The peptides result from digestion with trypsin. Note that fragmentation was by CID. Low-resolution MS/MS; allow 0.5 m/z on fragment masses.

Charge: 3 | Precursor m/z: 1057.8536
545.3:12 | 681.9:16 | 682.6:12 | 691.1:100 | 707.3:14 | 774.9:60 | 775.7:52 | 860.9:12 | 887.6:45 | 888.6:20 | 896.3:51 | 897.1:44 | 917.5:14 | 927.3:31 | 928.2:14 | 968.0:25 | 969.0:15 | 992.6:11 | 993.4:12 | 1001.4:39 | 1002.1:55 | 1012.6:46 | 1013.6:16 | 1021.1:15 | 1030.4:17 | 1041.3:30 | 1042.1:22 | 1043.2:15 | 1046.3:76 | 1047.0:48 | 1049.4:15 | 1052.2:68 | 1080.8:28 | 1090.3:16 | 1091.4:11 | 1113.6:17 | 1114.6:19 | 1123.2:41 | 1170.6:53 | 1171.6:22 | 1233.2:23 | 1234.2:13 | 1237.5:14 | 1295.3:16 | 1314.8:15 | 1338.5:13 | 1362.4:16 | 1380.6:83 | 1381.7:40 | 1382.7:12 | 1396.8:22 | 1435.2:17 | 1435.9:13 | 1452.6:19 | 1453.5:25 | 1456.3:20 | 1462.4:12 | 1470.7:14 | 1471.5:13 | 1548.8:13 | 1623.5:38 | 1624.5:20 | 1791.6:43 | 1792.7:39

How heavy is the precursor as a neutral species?
3170.539 Da. Working: subtract the proton mass 1.00728 from the m/z, then multiply by 3.

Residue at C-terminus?
Arginine, symbol R.

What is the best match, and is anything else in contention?
LHFEDEGVYFTNGNPAPIGTPEQILEAGR
Confidence in the match: very high

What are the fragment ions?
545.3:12 y5 | 681.9:16 unassigned | 682.6:12 unassigned | 691.1:100 y13^2 | 707.3:14 unassigned | 774.9:60 y15^2 | 775.7:52 unassigned | 860.9:12 b15^2 or y17^2 | 887.6:45 unassigned | 888.6:20 unassigned | 896.3:51 b16^2 | 897.1:44 unassigned | 917.5:14 y18^2 | 927.3:31 b8 | 928.2:14 b8 isotope | 968.0:25 y19^2 | 969.0:15 unassigned | 992.6:11 b18-H2O^2 | 993.4:12 unassigned | 1001.4:39 b18^2 | 1002.1:55 unassigned | 1012.6:46 y9 | 1013.6:16 y9 isotope | 1021.1:15 b19-H2O^2 | 1030.4:17 b19^2 | 1041.3:30 y20^2 | 1042.1:22 unassigned | 1043.2:15 unassigned | 1046.3:76 unassigned | 1047.0:48 unassigned | 1049.4:15 unassigned | 1052.2:68 unassigned | 1080.8:28 b20^2 | 1090.3:16 b9 | 1091.4:11 b9 isotope | 1113.6:17 y10 | 1114.6:19 unassigned | 1123.2:41 y21^2 | 1170.6:53 y11 | 1171.6:22 y11 isotope | 1233.2:23 unassigned | 1234.2:13 unassigned | 1237.5:14 b10 | 1295.3:16 unassigned | 1314.8:15 unassigned | 1338.5:13 b11 | 1362.4:16 unassigned | 1380.6:83 y13 | 1381.7:40 y13 isotope | 1382.7:12 unassigned | 1396.8:22 unassigned | 1435.2:17 b26^2 | 1435.9:13 unassigned | 1452.6:19 b12 | 1453.5:25 unassigned | 1456.3:20 unassigned | 1462.4:12 unassigned | 1470.7:14 b27^2 | 1471.5:13 unassigned | 1548.8:13 y15 | 1623.5:38 b14 | 1624.5:20 b14 isotope | 1791.6:43 b16 | 1792.7:39 b16 isotope